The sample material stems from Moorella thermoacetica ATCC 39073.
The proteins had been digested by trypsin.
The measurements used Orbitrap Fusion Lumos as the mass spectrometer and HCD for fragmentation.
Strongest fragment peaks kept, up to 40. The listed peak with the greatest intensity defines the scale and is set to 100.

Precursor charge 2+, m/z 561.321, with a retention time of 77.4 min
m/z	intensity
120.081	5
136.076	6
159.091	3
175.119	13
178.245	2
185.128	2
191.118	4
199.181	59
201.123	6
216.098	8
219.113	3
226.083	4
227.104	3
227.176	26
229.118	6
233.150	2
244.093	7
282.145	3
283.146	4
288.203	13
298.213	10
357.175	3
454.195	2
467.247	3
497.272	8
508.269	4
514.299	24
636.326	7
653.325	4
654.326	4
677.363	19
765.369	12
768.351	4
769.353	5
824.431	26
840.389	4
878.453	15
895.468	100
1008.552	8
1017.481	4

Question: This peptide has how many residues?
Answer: 9 residues long.

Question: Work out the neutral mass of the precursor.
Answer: First m/z − 1.00728, then × 2: 1120.627 Da.

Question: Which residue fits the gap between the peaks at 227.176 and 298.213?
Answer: The separation is 71.037, consistent with alanine (A) at residue mass 71.037.

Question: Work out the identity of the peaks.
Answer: 895.468 [y_7], 199.181 [a_2], 824.431 [y_6], 227.176 [b_2], 514.299 [y_4], 677.363 [y_5], 288.203 [y_2], 175.119 [y_1], 298.213 [b_3], 497.272 [y_4-NH3], 1008.552 [y_8], 136.076 [imm Y], 120.081 [imm F], 191.118 [internal AF-CO], 227.104 [internal PE], 219.113 [internal AF], 185.128 [internal IA]

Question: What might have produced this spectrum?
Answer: IIAFYPEIR (prob. 0.99)
Likely also present: NELEQFWR/2 at m/z 561.27, with 244.093 [b_2], 357.175 [b_3], 508.269 [y_3], 636.326 [y_4], 765.369 [y_5], 878.453 [y_6]